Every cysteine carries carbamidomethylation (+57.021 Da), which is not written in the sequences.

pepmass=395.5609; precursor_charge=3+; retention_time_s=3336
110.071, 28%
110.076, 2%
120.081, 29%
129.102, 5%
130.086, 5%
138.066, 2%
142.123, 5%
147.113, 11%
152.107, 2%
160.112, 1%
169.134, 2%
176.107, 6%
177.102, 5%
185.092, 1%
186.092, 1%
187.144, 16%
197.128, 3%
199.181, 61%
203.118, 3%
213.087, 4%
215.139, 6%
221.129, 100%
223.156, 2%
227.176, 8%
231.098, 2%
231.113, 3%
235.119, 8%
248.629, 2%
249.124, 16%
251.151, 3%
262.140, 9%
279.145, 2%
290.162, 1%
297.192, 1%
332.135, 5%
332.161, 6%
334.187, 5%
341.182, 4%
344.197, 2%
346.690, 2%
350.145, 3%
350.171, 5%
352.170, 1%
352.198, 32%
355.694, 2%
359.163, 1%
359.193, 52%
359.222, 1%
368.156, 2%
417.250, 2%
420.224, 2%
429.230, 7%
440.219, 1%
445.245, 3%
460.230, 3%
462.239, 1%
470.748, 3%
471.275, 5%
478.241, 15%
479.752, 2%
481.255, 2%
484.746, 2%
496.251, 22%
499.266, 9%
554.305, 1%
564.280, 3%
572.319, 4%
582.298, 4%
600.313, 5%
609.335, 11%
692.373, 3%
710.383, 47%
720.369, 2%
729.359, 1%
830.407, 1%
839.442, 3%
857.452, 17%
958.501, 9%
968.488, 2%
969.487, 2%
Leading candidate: IITFTIHPDK
Confidence: confident, 99%
PTMs: none
Formula: C56H89N13O15
Share of listed intensity explained: 87%
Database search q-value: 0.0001
Taxon: Dehalobacter restrictus
Identified fragments:
mz,ion
221.129,int TF-CO
199.181,a2
359.193,y3
710.383,y6
352.198,int TIH
120.081,F immonium
110.071,H immonium
496.251,y4
857.452,y7
187.144,int IT-CO
249.124,int TF
478.241,y4-H2O
609.335,y5
147.113,y1
262.140,y2
499.266,int FTIH
958.501,y8
235.119,int HP
227.176,b2
429.230,y7^2
215.139,int IT
332.161,int TFT-H2O
130.086,y1-NH3
350.171,int TFT
129.102,y1-H2O
334.187,int TIH-H2O
213.087,int PD
341.182,y3-H2O
251.151,int IH
839.442,y7-H2O
231.113,int TF-H2O
470.748,y8-H2O^2
692.373,y6-H2O
197.128,int IT-H2O
350.145,int HPD
420.224,y7-H2O^2
479.752,y8^2
355.694,y6^2
346.690,y6-H2O^2
248.629,y4^2
223.156,int IH-CO
185.092,int PD-CO

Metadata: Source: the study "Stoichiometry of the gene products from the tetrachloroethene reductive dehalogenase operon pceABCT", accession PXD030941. Species sampled: Dehalobacter restrictus. Proteolytic enzyme: trypsin. The spectra come from Orbitrap Exploris 480, and fragmentation was by HCD.